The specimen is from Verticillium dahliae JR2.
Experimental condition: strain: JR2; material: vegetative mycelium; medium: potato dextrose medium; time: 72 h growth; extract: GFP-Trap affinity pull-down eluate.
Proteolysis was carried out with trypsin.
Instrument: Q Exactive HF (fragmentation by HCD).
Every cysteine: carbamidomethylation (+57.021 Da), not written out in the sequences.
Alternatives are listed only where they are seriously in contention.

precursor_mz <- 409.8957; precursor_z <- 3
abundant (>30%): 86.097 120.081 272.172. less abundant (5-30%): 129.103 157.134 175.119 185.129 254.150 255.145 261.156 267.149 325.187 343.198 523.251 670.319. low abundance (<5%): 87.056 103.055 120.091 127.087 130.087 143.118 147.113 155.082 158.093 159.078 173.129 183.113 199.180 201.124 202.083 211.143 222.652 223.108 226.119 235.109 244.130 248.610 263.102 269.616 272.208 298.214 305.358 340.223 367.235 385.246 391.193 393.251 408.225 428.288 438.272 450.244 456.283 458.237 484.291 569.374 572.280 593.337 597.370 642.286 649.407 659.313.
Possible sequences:
#1 LALSALSNADPR [99%]
Formula: C52H90N16O18
Theoretical neutral mass: 1226.6619 Da
Precursor error: +2.7 ppm
Bond coverage: 9 of 11
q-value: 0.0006
Labelled peaks: 86.097 (imm. L/I); 87.056 (imm. N); 157.134 (a2); 158.093 (y1-NH3); 159.078 (internal SA); 173.129 (internal LS-CO); 175.119 (y1); 183.113 (internal LS-H2O); 185.129 (b2); 201.124 (internal LS); 202.083 (internal SN); 255.145 (y2-NH3); 272.172 (y2); 298.214 (b3); 343.198 (internal ALSA); 367.235 (b4-H2O); 385.246 (b4); 428.288 (a5); 438.272 (b5-H2O); 456.283 (b5); 458.237 (y4); 569.374 (b6); 572.280 (y5); 642.286 (y6-NH3); 659.313 (y6)